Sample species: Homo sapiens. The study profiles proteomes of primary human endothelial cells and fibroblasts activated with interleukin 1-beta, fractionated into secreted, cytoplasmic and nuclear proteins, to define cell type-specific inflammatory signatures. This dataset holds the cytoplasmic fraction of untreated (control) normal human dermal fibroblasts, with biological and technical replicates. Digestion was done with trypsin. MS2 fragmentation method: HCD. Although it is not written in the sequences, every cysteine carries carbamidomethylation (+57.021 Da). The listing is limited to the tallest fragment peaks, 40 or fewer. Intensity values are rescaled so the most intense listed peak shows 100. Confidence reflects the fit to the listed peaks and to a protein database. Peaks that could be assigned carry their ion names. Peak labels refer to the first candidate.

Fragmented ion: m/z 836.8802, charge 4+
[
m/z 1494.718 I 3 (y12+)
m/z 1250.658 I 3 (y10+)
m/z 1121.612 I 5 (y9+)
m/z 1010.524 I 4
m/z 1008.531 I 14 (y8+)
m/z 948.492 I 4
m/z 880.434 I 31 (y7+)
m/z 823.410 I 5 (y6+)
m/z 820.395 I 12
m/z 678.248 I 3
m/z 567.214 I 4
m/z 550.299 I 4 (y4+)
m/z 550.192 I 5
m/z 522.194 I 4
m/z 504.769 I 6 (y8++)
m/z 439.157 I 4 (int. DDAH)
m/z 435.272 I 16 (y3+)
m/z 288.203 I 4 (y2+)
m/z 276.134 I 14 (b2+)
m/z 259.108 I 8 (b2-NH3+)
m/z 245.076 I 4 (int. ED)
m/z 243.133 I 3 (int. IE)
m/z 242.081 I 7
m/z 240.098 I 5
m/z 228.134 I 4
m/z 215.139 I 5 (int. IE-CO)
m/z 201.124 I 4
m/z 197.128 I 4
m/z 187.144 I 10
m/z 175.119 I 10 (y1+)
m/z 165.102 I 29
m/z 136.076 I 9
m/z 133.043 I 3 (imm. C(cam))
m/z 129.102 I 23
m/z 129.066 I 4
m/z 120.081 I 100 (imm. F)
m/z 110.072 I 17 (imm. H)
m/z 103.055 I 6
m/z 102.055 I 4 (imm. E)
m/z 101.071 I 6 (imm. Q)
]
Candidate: FQQDDAHIFCAM(+15.99)EQIEDEIKGCLDFLR [90%]
Modified residues: oxidation on M12
Formula: C144H218N38O48S3
Monoisotopic mass: 3343.4948 Da
Bonds covered: 11 of 26
Stretches of unproven order: F1-Q2, Q3-I15, E16-D17, C22-L23